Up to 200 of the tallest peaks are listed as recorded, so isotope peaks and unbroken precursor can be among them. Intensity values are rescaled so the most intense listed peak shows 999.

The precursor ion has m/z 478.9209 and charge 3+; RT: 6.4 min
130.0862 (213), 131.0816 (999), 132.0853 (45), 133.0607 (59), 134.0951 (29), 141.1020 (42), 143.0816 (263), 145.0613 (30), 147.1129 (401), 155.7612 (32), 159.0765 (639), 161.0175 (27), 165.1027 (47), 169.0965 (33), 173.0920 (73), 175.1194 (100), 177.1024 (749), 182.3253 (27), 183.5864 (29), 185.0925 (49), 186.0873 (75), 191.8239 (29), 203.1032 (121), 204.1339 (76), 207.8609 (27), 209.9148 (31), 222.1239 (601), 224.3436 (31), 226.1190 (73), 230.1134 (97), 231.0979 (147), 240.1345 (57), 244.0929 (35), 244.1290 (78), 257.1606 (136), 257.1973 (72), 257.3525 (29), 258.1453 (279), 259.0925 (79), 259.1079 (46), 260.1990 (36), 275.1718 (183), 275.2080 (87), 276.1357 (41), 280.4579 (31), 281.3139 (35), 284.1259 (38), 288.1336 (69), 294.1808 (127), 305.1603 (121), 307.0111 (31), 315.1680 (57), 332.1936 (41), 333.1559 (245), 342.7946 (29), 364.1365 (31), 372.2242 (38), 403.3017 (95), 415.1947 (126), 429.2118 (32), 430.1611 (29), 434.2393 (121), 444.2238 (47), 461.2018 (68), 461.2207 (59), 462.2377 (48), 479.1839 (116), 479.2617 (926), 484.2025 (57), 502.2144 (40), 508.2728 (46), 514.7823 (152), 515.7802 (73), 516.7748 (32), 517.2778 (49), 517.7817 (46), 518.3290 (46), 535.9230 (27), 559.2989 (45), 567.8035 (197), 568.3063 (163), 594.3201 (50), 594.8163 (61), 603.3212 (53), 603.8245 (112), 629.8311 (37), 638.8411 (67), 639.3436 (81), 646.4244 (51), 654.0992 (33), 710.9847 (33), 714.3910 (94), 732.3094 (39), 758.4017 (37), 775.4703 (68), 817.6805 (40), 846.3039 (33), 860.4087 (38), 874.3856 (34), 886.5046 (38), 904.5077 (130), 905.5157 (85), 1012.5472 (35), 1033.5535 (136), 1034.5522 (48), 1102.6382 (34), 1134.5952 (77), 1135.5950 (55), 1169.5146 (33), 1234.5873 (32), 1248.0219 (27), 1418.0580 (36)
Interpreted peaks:
- y_1-NH3, 130.0862
- a_2, 131.0816
- a_2 13C, 132.0853
- y_1, 147.1129
- b_2, 159.0765
- int. AAT-H2O, 226.1190
- b_3, 230.1134
- int. AAT, 244.1290
- y_2-H2O, 257.1973
- y_2, 275.2080
- int. AAAT, 315.1680
- int. KDK, 372.2242
- y_3, 403.3017
- int. EEKD, 502.2144
- y_8-H2O++, 508.2728
- y_8++, 517.2778
- y_8++ 13C, 517.7817
- y_4, 518.3290
- y_9++, 567.8035
- y_9++ 13C, 568.3063
- y_10-H2O++, 594.3201
- y_10-H2O++ 13C, 594.8163
- y_10++, 603.3212
- y_11-H2O++, 629.8311
- y_11++, 638.8411
- y_11++ 13C, 639.3436
- y_5, 646.4244
- y_6, 775.4703
- y_7-H2O, 886.5046
- y_7, 904.5077
- y_7 13C, 905.5157
- y_8, 1033.5535
- y_8 13C, 1034.5522
- y_9, 1134.5952
- y_9 13C, 1135.5950
Potential peptides:
1) SAAATEEEKDKKK (confidence 99%)
Modifications: none
Chemical formula: C59H103N17O24
Monoisotopic mass: 1433.7362 Da
Mass error: +3.3 ppm
Share of listed intensity explained: 39%
Cleavages seen: 11 of 12
Species: Homo sapiens
Neutral mass: 1433.741 Da
Residues whose order the peaks leave open: S1-A2

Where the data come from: The analysed material came from Homo sapiens. Sample conditions: clinical group: histologically normal; time: fetal; material: gut; extract: SDS-PAGE gel protein fractionation; method: gel fractionation, LTQ Orbitrap Velos; fraction: 04. Proteins were digested with trypsin. Which fragmentation method? HCD.